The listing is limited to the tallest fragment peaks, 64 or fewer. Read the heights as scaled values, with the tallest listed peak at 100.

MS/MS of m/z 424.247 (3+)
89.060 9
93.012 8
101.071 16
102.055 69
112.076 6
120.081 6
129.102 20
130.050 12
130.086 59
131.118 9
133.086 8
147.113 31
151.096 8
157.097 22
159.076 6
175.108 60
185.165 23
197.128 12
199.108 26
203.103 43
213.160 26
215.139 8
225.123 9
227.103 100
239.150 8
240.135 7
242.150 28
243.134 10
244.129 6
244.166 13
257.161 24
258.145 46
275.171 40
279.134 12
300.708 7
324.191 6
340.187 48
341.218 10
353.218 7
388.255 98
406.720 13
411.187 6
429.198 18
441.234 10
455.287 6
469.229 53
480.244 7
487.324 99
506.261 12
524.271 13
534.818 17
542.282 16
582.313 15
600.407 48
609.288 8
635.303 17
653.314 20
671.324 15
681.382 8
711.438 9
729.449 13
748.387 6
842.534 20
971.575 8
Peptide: TTPELEIVLQK
How sure: 99%
Modified residues: none
Molecular formula: C57H99N13O19
Calculated mass: 1269.7180 Da
Explained intensity: 85%
Bonds covered: 9 of 10
Protein match: Elongator complex protein 1 (ELP1, O95163)
Marked peaks: int. PE = 227.103, y4+ = 487.324, y3+ = 388.255, imm. E = 102.055, a2+ = 175.108, y1-NH3+ = 130.086, int. PELE = 469.229, int. PEL = 340.187, y5+ = 600.407, y2-NH3+ = 258.145, b2+ = 203.103, y2+ = 275.171, y1+ = 147.113, int. LQ = 242.150, int. IV = 213.160, int. TP = 199.108, y2-H2O+ = 257.161, int. IV-CO = 185.165, y7+ = 842.534, y1-H2O+ = 129.102, b6-H2O+ = 653.314, b4+ = 429.198, y9++ = 534.818, imm. Q = 101.071, b5+ = 542.282, b6+ = 671.324, int. PELEI = 582.313, y6+ = 729.449, b5-H2O+ = 524.271, y4++ = 244.166, int. EL = 243.134, int. TPEL = 441.234, int. VLQ = 341.218, int. EL-H2O = 225.123, y6-H2O+ = 711.438, int. PELEIV = 681.382, int. EL-CO = 215.139, y8+ = 971.575, y5++ = 300.708, b4-H2O+ = 411.187, int. LEIV = 455.287

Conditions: The biological source of the sample is Homo sapiens. Recorded for this sample: strain: A549; material: cells; treatment: TNF-alpha; extract: diGly ubiquitin remnant enrichment, SCX fractionation; method: SILAC labelling; fraction: 1. Proteins were proteolysed with trypsin. Fragmentation type: HCD.